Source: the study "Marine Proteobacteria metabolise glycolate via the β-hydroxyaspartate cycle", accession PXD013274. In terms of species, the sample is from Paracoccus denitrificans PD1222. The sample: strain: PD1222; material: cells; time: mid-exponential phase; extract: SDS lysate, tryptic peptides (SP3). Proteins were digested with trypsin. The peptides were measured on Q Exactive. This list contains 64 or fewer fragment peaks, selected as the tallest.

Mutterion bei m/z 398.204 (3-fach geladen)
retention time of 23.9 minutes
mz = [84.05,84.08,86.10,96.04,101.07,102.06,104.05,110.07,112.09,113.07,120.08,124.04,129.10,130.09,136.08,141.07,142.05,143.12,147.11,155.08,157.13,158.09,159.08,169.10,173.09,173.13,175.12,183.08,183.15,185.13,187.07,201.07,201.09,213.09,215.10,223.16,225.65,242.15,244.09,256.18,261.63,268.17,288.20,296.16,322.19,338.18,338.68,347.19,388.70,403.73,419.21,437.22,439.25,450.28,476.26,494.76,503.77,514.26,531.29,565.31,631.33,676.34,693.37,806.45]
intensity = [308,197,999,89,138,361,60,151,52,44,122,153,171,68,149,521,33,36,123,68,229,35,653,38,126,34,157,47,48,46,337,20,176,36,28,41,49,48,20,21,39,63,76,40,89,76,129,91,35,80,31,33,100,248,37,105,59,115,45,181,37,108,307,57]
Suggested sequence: GEEAIQDFRK (99%)
Modifications: none | Share of listed intensity explained: 71% | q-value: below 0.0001 | From protein: 30S ribosomal protein S1 (Pden_3786, A1B8K8) | Organism: Paracoccus denitrificans | Precursor neutral mass: 1191.590 Da | Order not fixed by the main ion series: G1-E2, F8-R9
Interpreted peaks: imm(L/I) at 86.10; a2 at 159.08; imm(E) at 102.06; b2 at 187.07; imm(E-18) at 84.05; y5 at 693.37; y3 at 450.28; int. AI-28 at 157.13; imm(K-17) at 84.08; y4 at 565.31; int. EA at 201.09; y1-18 at 129.10; imm(Q) at 101.07; y5-17^2+ at 338.68; int. EA-28 at 173.09; y1 at 147.11; imm(F) at 120.08; y5-17 at 676.34; y8-18^2+ at 494.76; y7^2+ at 439.25; y5^2+ at 347.19; y6^2+ at 403.73; y5-18^2+ at 338.18; y1-17 at 130.09; y8^2+ at 503.77; y6 at 806.45; imm(R-17) at 112.09; y3^2+ at 225.65; int. IQ at 242.15; int. EA-18 at 183.08; int. AI at 185.13; int. DFR at 419.21; int. QD at 244.09